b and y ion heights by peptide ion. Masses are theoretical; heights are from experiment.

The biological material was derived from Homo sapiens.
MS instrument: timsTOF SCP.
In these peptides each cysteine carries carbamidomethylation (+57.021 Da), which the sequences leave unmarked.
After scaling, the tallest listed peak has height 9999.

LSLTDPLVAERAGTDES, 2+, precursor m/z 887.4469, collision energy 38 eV
415.255:7392 (b4)
530.282:6811 (b5)
627.335:7099 (b6)
735.327:7826 (y7)
839.487:6088 (b8)
864.369:9853 (y8)
910.524:3044 (b9)
935.406:8261 (y9)
1034.475:9999 (y10)
1244.612:3479 (y12)

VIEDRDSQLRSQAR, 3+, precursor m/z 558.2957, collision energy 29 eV
213.160:1915 (b2)
364.682:746 (b6(2+))
374.215:844 (y3)
408.198:2370 (b7(2+))
457.229:1526 (b4)
461.247:2046 (y4)
473.265:9999 (y8(2+))
530.778:2467 (y9(2+))
613.330:1006 (b5)
617.348:357 (y5)
650.336:3083 (b11(2+))
714.365:2954 (b12(2+))
728.357:3767 (b6)
730.864:2695 (y12(2+))
749.884:1915 (b13(2+))
787.406:1623 (y13(2+))
815.389:1850 (b7)

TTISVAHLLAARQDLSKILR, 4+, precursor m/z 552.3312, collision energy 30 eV
316.187:2291 (b3)
401.287:9062 (y3)
529.382:6562 (y4)
564.846:9999 (y9(2+))
616.414:2291 (y5)
635.883:6977 (y11(2+))
692.425:5727 (y12(2+))
729.498:2396 (y6)
748.967:9164 (y13(2+))
817.497:5312 (y14(2+))
853.015:5727 (y15(2+))
902.549:4270 (y16(2+))
946.065:3750 (y17(2+))

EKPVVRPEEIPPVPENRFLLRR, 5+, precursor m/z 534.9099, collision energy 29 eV
258.145:6020 (b2)
468.269:9804 (b8(2+))
552.325:3398 (y8(2+))
589.332:5532 (b10(2+))
600.852:9999 (y9(2+))
650.386:3786 (y10(2+))
698.912:7865 (y11(2+))
704.457:4951 (y5)
747.439:5629 (y12(2+))
1158.669:3689 (y19(2+))

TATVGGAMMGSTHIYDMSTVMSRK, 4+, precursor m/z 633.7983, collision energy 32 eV
274.140:2529 (b3)
310.681:9999 (y5(2+))
373.208:5541 (b4)
390.246:5058 (y3)
521.286:5180 (y4)
620.355:3613 (y5)
721.403:4458 (y6)
784.882:2651 (y13(2+))
808.435:1205 (y7)
856.908:4938 (y15(2+))
906.392:5663 (b18(2+))
922.429:4216 (y16(2+))
939.475:3493 (y8)
1051.978:3613 (y19(2+))
1080.489:7831 (y20(2+))
1217.565:6865 (y10)
1330.649:5180 (y11)

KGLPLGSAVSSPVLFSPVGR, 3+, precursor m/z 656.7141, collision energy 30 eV
232.140:4970 (y2)
299.208:3816 (b3)
331.209:2717 (y3)
362.721:4624 (b8(2+))
388.227:636 (y7(2+))
412.255:5493 (b9(2+))
428.262:6069 (y4)
486.287:4565 (y9(2+))
515.294:9999 (y5)
547.814:5146 (b12(2+))
597.348:4218 (b13(2+))
653.398:2254 (b7)
653.890:4855 (b14(2+))
658.372:2312 (y13(2+))
662.362:8612 (y6)
724.435:3584 (b8)
727.424:1387 (b15(2+))
770.940:3584 (b16(2+))
775.446:5200 (y7)
823.504:3064 (b9)
874.515:1329 (y8)
910.536:3178 (b10)
971.567:3410 (y9)
997.568:2890 (b11)
1193.689:1272 (b13)

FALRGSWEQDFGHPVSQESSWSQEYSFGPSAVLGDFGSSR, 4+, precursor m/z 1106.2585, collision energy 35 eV
262.151:2793 (y2)
349.183:3967 (y3)
406.204:5029 (y4)
469.241:2737 (y9(2+))
488.298:503 (b4)
553.273:3073 (y5)
596.801:3742 (y12(2+))
625.312:5976 (y13(2+))
668.300:2624 (y6)
669.317:1117 (b11(2+))
698.846:3574 (y14(2+))
725.321:9999 (y7)
742.362:5361 (y15(2+))
766.357:3911 (b13(2+))
814.884:1117 (b14(2+))
818.431:1061 (b7)
823.894:3520 (y16(2+))
838.405:4189 (y8)
864.418:4636 (b15(2+))
888.415:3296 (y17(2+))
907.934:4636 (b16(2+))
937.474:2066 (y9)
971.963:3017 (b17(2+))
1008.511:2961 (y10)
1190.559:1509 (b10)
1192.596:2624 (y12)
1216.556:2737 (b21(2+))
1249.617:559 (y13)
1396.686:1006 (y14)

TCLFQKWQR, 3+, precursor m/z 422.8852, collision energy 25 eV
262.086:6752 (b2)
303.178:3772 (y2)
309.180:4648 (y4(2+))
373.209:7543 (y5(2+))
446.743:5966 (y6(2+))
489.257:8510 (y3)
503.285:9999 (y7(2+))
583.300:2807 (y8(2+))
617.352:4211 (y4)
745.410:3332 (y5)
892.479:3684 (y6)
1005.563:4035 (y7)

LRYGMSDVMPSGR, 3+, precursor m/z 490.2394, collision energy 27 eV
208.616:2130 (y4(2+))
232.140:1960 (y2)
270.192:1817 (b2)
319.172:2016 (y3)
412.192:1534 (b7(2+))
416.225:9999 (y4)
490.277:1505 (b4)
547.266:2130 (y5)
621.318:1648 (b5)
646.334:1335 (y6)
708.350:597 (b6)
761.361:1421 (y7)
823.377:2016 (b7)
922.445:341 (b8)
1053.486:881 (b9)

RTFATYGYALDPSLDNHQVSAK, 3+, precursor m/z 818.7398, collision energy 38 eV
305.182:1699 (y3)
399.201:7582 (b7(2+))
404.250:4118 (y4)
449.723:4770 (y8(2+))
476.262:2614 (b4)
480.732:6733 (b8(2+))
506.265:1307 (y9(2+))
516.251:5229 (b9(2+))
532.309:3659 (y5)
549.781:5097 (y10(2+))
577.309:4379 (b5)
598.307:9999 (y11(2+))
630.306:4248 (b11(2+))
655.820:3203 (y12(2+))
669.368:2484 (y6)
678.833:1830 (b12(2+))
712.362:2680 (y13(2+))
740.373:3332 (b6)
783.411:1699 (y7)
797.394:6601 (b7)
829.413:588 (y15(2+))
836.404:1372 (b15(2+))
898.438:3593 (y8)
960.457:3398 (b8)
1011.522:2810 (y9)
1031.495:3005 (b9)
1075.519:2157 (b19(2+))
1098.554:2091 (y10)
1144.579:588 (b10)
1195.607:4314 (y11)
1259.605:2287 (b11)
1310.634:3269 (y12)

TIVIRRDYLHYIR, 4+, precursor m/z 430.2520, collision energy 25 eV
288.203:4968 (y2)
294.666:5361 (y4(2+))
314.207:4182 (b3)
370.250:9936 (b6(2+))
427.764:6537 (b7(2+))
451.266:9999 (y3)
509.296:3791 (b8(2+))
565.838:6991 (b9(2+))
583.393:6469 (b5)
588.325:2680 (y4)
634.367:2287 (b10(2+))
854.521:3203 (b7)
864.473:2876 (y6)

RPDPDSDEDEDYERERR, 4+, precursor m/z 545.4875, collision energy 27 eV
254.161:5288 (b2)
331.220:4929 (y2)
334.654:5927 (b6(2+))
369.188:8500 (b3)
392.167:3427 (b7(2+))
454.738:5141 (y6(2+))
456.688:7211 (b8(2+))
512.252:7284 (y7(2+))
576.773:8642 (y8(2+))
581.268:7856 (b5)
616.364:3357 (y4)
634.287:9999 (y9(2+))
668.300:3786 (b6)
698.808:4714 (y10(2+))
756.321:4213 (y11(2+))
783.327:3427 (b7)
799.838:4714 (y12(2+))
924.861:3999 (b15(2+))

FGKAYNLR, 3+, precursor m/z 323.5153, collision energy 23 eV
288.203:5546 (y2)
402.246:4707 (y3)
404.229:3696 (b4)
565.309:9999 (y4)
567.293:3696 (b5)
636.346:5883 (y5)
681.336:840 (b6)